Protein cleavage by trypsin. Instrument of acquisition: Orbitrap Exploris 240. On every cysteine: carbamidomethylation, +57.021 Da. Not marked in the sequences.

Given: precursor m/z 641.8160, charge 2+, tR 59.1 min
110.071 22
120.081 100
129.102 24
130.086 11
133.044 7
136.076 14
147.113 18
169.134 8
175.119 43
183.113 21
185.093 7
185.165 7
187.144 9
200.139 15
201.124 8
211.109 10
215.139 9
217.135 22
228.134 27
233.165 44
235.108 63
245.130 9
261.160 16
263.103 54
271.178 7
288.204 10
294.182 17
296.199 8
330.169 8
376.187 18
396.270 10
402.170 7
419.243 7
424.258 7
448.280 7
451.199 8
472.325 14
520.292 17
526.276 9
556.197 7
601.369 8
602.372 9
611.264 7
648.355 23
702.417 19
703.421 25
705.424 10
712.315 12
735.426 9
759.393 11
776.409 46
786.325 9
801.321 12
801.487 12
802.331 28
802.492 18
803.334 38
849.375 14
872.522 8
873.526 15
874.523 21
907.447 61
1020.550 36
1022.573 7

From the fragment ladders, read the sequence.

A precursor at m/z 641.8160 with charge 2+ means a neutral mass of 1281.617 Da.

Stepping through the y ions from the C-terminus, beginning from water plus a proton (19.018):
y1 175.119: +156.101 = R
y2 288.204: +113.085 = L/I
y3 419.243: +131.039 = M
y4 520.292: +101.049 = T
y5 648.355: +128.063 = Q
y6 776.409: +128.054 = Q
y7 907.447: +131.038 = M
From the final y ion to the full peptide (MH+): 375.18 = an unread stretch

b ions in order from the N-terminus, measured from a proton (1.007):
b2 263.103: +262.096 = possibly D + F, or M + M (order not shown)
b3 376.187: +113.084 = L/I

That gives (262.096 Da)LMQQTMLR; these steps do not settle the rest. Leu and Ile weigh the same, so both are written L.

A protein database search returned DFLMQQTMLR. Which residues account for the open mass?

Gap 262.096 -> DF (262.095)
Calculated mass 1281.621 Da; observed 1281.617 Da.

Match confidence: firm, 99%
Fragment ions: 120.081 immonium F | 235.108 a(2) | 907.447 y(7) | 263.103 b(2) | 776.409 y(6) | 233.165 FL-CO internal | 175.119 y(1) | 648.355 y(5) | 217.135 LM-CO internal | 376.187 b(3) | 520.292 y(4) | 261.160 FL internal | 288.204 y(2) | 245.130 LM internal | 419.243 y(3) | 271.178 y(2)-NH3